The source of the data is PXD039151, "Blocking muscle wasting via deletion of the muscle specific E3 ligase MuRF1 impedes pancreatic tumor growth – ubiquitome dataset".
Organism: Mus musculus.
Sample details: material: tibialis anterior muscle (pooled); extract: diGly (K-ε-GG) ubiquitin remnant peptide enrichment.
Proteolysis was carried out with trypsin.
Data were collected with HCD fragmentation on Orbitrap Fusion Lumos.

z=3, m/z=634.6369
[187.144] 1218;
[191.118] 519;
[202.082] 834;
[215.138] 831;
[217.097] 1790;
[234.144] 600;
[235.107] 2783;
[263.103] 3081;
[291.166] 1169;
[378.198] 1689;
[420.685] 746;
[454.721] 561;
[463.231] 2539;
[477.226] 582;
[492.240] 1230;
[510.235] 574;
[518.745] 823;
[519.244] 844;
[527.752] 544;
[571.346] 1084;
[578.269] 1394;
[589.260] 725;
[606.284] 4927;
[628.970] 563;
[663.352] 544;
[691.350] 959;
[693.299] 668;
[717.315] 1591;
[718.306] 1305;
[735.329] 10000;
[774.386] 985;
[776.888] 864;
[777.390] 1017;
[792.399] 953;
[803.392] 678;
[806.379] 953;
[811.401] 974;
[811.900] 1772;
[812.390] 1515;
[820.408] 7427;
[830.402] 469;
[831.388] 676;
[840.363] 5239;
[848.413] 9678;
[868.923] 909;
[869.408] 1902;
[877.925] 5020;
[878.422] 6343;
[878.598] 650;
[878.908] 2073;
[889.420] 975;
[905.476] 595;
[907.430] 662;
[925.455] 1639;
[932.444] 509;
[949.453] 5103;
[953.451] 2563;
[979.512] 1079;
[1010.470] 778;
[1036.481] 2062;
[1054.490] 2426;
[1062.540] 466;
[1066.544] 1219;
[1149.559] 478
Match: FDSGRYNLTLENNSGSK
Estimated confidence: very high, 99%
Alternative assignments: none
Mass error: -1.4 ppm
Bond coverage: 12 of 16
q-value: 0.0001
Protein match: Titin (Ttn, A2ASS6)
Position in protein: 26960-26976
Organism: Mus musculus
Residues whose order the peaks leave open: G4-N7, S16-K17
Fragment assignments:
[187.144] 1218 (LT-CO internal);
[191.118] 519 (unassigned);
[202.082] 834 (NS internal);
[215.138] 831 (LT internal);
[217.097] 1790 (unassigned);
[234.144] 600 (y2);
[235.107] 2783 (a2);
[263.103] 3081 (b2);
[291.166] 1169 (y3);
[378.198] 1689 (y4);
[420.685] 746 (b7++);
[454.721] 561 (unassigned);
[463.231] 2539 (unassigned);
[477.226] 582 (b8++);
[492.240] 1230 (y5);
[510.235] 574 (unassigned);
[518.745] 823 (b9-H2O++);
[519.244] 844 (b9-NH3++);
[527.752] 544 (b9++);
[571.346] 1084 (unassigned);
[578.269] 1394 (unassigned);
[589.260] 725 (y6-NH3);
[606.284] 4927 (y6);
[628.970] 563 (unassigned);
[663.352] 544 (unassigned);
[691.350] 959 (unassigned);
[693.299] 668 (unassigned);
[717.315] 1591 (y7-H2O);
[718.306] 1305 (y7-NH3);
[735.329] 10000 (y7);
[774.386] 985 (unassigned);
[776.888] 864 (y14++);
[777.390] 1017 (y14++ 13C);
[792.399] 953 (unassigned);
[803.392] 678 (unassigned);
[806.379] 953 (b14++);
[811.401] 974 (y15-H2O++);
[811.900] 1772 (y15-NH3++);
[812.390] 1515 (unassigned);
[820.408] 7427 (y15++);
[830.402] 469 (y8-H2O);
[831.388] 676 (y8-NH3);
[840.363] 5239 (b7);
[848.413] 9678 (y8);
[868.923] 909 (y16-H2O++);
[869.408] 1902 (unassigned);
[877.925] 5020 (y16++);
[878.422] 6343 (y16++ 13C);
[878.598] 650 (unassigned);
[878.908] 2073 (unassigned);
[889.420] 975 (unassigned);
[905.476] 595 (unassigned);
[907.430] 662 (unassigned);
[925.455] 1639 (a8);
[932.444] 509 (unassigned);
[949.453] 5103 (y9);
[953.451] 2563 (b8);
[979.512] 1079 (unassigned);
[1010.470] 778 (unassigned);
[1036.481] 2062 (b9-H2O);
[1054.490] 2426 (b9);
[1062.540] 466 (y10);
[1066.544] 1219 (unassigned);
[1149.559] 478 (b10-H2O)